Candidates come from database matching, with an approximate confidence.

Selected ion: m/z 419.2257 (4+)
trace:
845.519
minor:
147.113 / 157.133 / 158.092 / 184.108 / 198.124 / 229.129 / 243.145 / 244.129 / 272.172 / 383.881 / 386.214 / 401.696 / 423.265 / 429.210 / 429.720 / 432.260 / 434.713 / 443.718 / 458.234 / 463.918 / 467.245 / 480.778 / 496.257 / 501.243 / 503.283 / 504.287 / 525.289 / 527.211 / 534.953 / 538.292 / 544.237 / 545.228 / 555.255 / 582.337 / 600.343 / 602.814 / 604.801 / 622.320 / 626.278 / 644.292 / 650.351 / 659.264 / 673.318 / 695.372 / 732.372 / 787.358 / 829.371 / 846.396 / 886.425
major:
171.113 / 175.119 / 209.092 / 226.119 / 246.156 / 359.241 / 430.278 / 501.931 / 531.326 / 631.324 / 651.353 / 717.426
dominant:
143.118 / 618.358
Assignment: AVNKGEDDKVSTALAR, high, 99%
Formula: C69H120N22O26 | Theoretical neutral mass: 1672.8744 Da | Precursor mass error: -0.4 ppm | Order taken from the database: none
Ion assignments: a2 at 143.12, y1-NH3 at 158.09, b2 at 171.11, y1 at 175.12, b4-H2O^2 at 198.12, y2-NH3 at 229.13, int(NK) at 243.15, int(DK) at 244.13, y2 at 246.16, y3 at 359.24, y8^2 at 423.27, int(NKGE) at 429.21, y4 at 430.28, y13^3 at 463.92, y9^2 at 480.78, y14^3 at 501.93, y5 at 531.33, y15^3 at 534.95, y10^2 at 538.29, y6-H2O at 600.34, y11^2 at 602.81, y6 at 618.36, y12-H2O^2 at 622.32, y12^2 at 631.32, y13^2 at 695.37, y7 at 717.43, b8 at 829.37, y8 at 845.52

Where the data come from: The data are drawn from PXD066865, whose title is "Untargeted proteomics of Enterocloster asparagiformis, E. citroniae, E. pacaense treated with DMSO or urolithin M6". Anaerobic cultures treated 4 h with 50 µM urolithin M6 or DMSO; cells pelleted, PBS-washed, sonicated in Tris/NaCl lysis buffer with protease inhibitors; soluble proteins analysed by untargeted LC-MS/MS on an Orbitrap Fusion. Peptides were produced with trypsin as the protease. Instrument of acquisition: Orbitrap Fusion.